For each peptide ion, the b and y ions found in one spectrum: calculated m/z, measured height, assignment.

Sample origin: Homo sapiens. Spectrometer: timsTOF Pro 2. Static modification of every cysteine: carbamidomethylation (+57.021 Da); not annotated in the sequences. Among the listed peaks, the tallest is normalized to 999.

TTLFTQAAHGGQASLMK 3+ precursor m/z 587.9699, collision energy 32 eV
650.327 | 999 y13^2+,
780.404 | 839 y15^2+,
278.153 | 687 y2,
723.862 | 532 y14^2+,
692.361 | 486 b6,
464.737 | 424 y9^2+,
203.103 | 422 b2,
535.774 | 415 y11^2+,
599.804 | 408 y12^2+,
500.256 | 370 y10^2+,
463.255 | 310 b4,
486.251 | 310 b9^2+,
677.365 | 308 y6,
316.187 | 274 b3,
999.504 | 272 y10,
391.237 | 265 y3,
478.269 | 258 y4,
734.387 | 250 y7,
549.307 | 243 y5,
1028.516 | 219 b10,
928.467 | 174 y9,
1070.541 | 172 y11,
791.408 | 157 y8

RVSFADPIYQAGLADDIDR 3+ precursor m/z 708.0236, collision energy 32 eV
589.304 | 999 b10^2+,
443.743 | 852 b8^2+,
409.206 | 799 y7^2+,
874.427 | 728 y8,
403.230 | 719 y3,
709.875 | 699 b13^2+,
561.314 | 685 b5,
633.284 | 685 y5,
945.464 | 666 y9,
886.478 | 657 b8,
974.476 | 595 b18^2+,
676.341 | 557 b6,
1073.522 | 552 y10,
653.333 | 519 b12^2+,
704.321 | 490 y6,
817.405 | 438 y7,
624.822 | 419 b11^2+,
983.481 | 357 y18^2+,
1049.542 | 285 b9,
1236.585 | 109 y11,
773.394 | 48 b7

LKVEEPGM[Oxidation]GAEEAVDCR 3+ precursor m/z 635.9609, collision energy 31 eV
749.325 | 999 y6,
620.282 | 865 y5,
549.245 | 718 y4,
450.177 | 675 y3,
579.279 | 659 b11^2+,
654.271 | 634 y12^2+,
878.367 | 599 y7,
335.150 | 572 y2,
643.800 | 450 b12^2+,
679.319 | 431 b13^2+,
599.340 | 390 b5,
957.471 | 310 b9,
900.450 | 296 b8,
1157.551 | 265 b11,
275.126 | 259 y4^2+,
503.717 | 253 y9^2+,
470.297 | 251 b4,
375.166 | 241 y6^2+,
728.853 | 232 b14^2+,
377.211 | 223 b7^2+,
439.687 | 218 y7^2+,
1006.426 | 218 y9,
753.414 | 214 b7,
450.728 | 212 b8^2+,
696.393 | 201 b6,
242.186 | 183 b2,
514.758 | 181 b10^2+,
310.645 | 165 y5^2+,
1028.508 | 153 b10,
1436.578 | 149 y13,
949.404 | 140 y8,
718.793 | 125 y13^2+,
577.234 | 123 y10^2+,
783.314 | 121 y14^2+,
1210.483 | 113 y11,
479.239 | 97 b9^2+,
832.848 | 71 y15^2+

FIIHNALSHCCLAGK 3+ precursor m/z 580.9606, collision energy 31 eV
740.861 | 999 y13^2+,
615.790 | 717 y11^2+,
261.160 | 709 b2,
684.319 | 526 y12^2+,
845.376 | 518 y7,
511.303 | 493 b4,
548.286 | 460 y5,
809.467 | 460 b7,
932.408 | 398 y8,
625.346 | 365 b5,
696.383 | 361 b6,
1116.529 | 328 y10,
797.403 | 211 y14^2+,
708.317 | 199 y6

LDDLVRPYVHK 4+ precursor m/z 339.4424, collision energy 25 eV
383.240 | 999 y3,
284.172 | 979 y2,
449.767 | 856 y7^2+,
506.309 | 786 y8^2+,
400.232 | 752 y6^2+,
643.356 | 707 y5,
546.303 | 648 y4,
344.145 | 599 b3,
322.182 | 559 y5^2+,
229.118 | 554 b2,
712.399 | 346 b6,
799.457 | 193 y6

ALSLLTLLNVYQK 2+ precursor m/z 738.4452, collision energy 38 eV
877.514 | 999 y7,
272.160 | 964 b3,
537.303 | 922 y4,
651.346 | 887 y5,
385.245 | 831 b4,
599.376 | 803 b6,
764.430 | 797 y6,
978.562 | 755 y8,
1204.730 | 755 y10,
438.235 | 699 y3,
939.587 | 601 b9,
498.329 | 496 b5,
1091.646 | 412 y9

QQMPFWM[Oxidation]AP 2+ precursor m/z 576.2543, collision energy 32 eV
632.286 | 999 b5,
485.218 | 701 b4,
388.165 | 682 b3,
818.365 | 620 b6,
965.401 | 540 b7

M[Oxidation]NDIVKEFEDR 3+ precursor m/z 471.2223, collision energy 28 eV
377.113 | 999 b3,
575.791 | 961 y9^2+,
419.188 | 934 y3,
290.146 | 874 y2,
632.812 | 835 y10^2+,
823.394 | 660 y6,
695.299 | 480 y5,
566.257 | 349 y4

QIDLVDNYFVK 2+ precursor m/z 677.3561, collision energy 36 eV
785.383 | 999 y6,
470.261 | 752 b4,
961.463 | 752 b8,
357.177 | 595 b3,
670.356 | 530 y5,
884.451 | 514 y7,
1112.562 | 514 y9,
242.150 | 510 b2,
997.535 | 493 y8,
556.313 | 445 y4,
1108.531 | 271 b9,
1225.646 | 239 y10